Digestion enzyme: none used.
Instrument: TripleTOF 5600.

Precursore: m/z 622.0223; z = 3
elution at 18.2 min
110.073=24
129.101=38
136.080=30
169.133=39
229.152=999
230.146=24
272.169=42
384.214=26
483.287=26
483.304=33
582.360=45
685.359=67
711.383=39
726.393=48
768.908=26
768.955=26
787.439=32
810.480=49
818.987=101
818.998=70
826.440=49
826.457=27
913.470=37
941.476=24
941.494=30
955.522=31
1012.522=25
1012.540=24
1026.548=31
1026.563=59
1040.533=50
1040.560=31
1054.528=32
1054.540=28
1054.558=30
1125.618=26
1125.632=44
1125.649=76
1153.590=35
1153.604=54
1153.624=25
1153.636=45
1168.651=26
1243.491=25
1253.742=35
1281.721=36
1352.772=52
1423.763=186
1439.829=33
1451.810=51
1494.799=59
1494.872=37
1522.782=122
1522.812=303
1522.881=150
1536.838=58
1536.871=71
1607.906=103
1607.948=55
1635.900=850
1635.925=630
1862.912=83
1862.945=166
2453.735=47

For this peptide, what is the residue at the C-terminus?
Residue: leucine or isoleucine (L/I).

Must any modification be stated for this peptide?
None.

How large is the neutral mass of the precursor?
Neutral mass: 1863.045 Da; formula: (m/z − 1.00728) × 3.

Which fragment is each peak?
ion	m/z
y2	229.152
y8	955.522
y10	1153.636
b5	483.287
b6	582.360
b8	810.480
b13	1451.810
b13++	726.393
b14	1522.812
b15	1635.900
a2	169.133
a15	1607.906

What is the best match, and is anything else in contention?
VPSAKVEVVEERQAIPL [99%]

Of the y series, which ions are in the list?
y2, y8 and y10.

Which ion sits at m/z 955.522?
Peak m/z 955.522 -> y8: the last 8 residues (EERQAIPL), charge 1+.